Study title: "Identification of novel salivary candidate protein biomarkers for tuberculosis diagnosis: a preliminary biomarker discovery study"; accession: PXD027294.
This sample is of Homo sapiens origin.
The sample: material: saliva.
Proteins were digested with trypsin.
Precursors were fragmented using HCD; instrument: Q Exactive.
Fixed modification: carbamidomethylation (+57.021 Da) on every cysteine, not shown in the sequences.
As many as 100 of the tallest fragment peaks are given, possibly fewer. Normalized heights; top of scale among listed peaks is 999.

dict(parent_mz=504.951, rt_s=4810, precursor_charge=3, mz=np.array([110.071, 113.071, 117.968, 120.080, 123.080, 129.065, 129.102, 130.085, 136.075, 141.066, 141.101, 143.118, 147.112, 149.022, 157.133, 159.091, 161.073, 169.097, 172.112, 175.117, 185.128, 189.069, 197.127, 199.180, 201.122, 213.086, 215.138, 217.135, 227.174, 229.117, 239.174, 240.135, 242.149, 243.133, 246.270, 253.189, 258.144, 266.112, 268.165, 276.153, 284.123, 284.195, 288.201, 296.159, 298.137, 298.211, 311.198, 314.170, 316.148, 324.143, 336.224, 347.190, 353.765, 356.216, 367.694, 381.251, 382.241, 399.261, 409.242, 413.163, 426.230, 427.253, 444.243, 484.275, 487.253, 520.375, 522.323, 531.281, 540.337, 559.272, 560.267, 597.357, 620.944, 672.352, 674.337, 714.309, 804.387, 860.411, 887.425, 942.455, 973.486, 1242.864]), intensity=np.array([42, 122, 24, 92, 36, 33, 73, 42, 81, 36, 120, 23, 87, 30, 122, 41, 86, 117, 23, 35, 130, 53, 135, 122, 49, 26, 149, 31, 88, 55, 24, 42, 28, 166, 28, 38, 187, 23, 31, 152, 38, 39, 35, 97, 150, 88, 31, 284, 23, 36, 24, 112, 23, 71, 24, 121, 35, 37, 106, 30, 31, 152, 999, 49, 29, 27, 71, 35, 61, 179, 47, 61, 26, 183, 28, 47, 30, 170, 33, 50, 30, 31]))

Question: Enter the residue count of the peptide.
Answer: 14 amino acid residues.

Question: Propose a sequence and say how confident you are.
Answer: {"ELAILLGMLDPAEK": "99%"}

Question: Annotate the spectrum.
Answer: 129.102 = y1-18, 130.085 = y1-17, 141.101 = internal PA-28, 147.112 = y1, 157.133 = internal LA-28, 161.073 = internal GM-28, 169.097 = internal PA, 185.128 = internal LA, 189.069 = internal GM, 199.180 = internal IL-28, 201.122 = internal LD-28, 213.086 = internal DP, 215.138 = a2, 227.174 = internal IL, 229.117 = internal LD, 243.133 = b2, 258.144 = y2-18, 276.153 = y2, 284.123 = internal DPA, 284.195 = internal LLG, 296.159 = b3-18, 298.137 = internal PAE, 298.211 = internal LAI, 314.170 = b3, 347.190 = y3, 399.261 = a4, 409.242 = b4-18, 413.163 = internal DPAE, 426.230 = y4-18, 427.253 = b4, 444.243 = y4, 487.253 = y9^2, 522.323 = b5-18, 540.337 = b5, 559.272 = y5, 672.352 = y6, 860.411 = y8

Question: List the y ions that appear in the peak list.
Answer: y1, y2, y3, y4, y5, y6, y8 and y9.

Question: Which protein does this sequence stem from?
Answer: Peroxiredoxin-6 (PRDX6, P30041), residues 109 to 122.

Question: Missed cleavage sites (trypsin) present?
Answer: No.